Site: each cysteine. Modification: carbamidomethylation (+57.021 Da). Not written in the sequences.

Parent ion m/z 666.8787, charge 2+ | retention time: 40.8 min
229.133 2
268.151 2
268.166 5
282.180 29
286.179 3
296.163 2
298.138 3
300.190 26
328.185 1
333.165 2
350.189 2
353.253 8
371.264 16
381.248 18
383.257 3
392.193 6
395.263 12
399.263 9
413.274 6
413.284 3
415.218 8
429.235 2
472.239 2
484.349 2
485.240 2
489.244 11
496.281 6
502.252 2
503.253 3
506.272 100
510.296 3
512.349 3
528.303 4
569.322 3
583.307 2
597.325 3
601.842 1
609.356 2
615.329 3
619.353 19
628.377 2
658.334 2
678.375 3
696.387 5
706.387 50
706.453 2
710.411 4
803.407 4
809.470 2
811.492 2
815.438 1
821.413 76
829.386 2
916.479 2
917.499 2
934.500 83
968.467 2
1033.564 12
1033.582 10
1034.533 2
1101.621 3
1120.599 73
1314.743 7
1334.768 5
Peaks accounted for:
mz,ion
506.27,y4+
619.35,y5+
706.39,y6+
821.41,y7+
934.50,y8+
1033.56,y9+
1120.60,y10+
300.19,b3+
399.26,b4+
512.35,b5+
229.13,y2-NH3+
392.19,y3-NH3+
489.24,y4-NH3+
803.41,y7-H2O+
916.48,y8-H2O+
282.18,b3-H2O+
381.25,b4-H2O+
609.36,b6-H2O+
696.39,b7-H2O+
809.47,b8-H2O+
371.26,a4+
484.35,a5+
328.19,VLD internal
415.22,SVLD internal
429.24,LDSI internal
Proposed sequence: LVSVLDSIPYAR
Estimated confidence: 0.99
Modified residues: none | Chemical formula: C61H101N15O18 | Matched intensity: 81% | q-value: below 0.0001 | Protein match: PaaI-family thioesterase (CCNA_03761, A0A0H3CFV5) | Protein positions: 8-19 | Order not fixed by the main ion series: L1-V2, P9-R12

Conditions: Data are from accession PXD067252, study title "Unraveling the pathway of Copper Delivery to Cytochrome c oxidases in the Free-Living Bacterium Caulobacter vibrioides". The sample is from Caulobacter vibrioides NA1000. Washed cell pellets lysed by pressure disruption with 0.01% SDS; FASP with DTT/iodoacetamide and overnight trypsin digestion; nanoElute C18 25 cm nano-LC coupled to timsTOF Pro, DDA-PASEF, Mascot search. Recorded for this sample: strain: NA1000; material: whole cells. Proteins were cut into peptides with trypsin. Instrument = timsTOF Pro.